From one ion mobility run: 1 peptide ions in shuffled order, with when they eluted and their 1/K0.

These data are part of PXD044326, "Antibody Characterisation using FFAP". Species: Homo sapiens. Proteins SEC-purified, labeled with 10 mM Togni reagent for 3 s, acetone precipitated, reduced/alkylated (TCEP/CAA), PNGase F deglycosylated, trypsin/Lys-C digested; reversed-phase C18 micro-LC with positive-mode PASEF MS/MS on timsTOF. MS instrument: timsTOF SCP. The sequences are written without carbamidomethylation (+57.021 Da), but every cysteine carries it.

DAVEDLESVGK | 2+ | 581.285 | 28.6 min | 0.861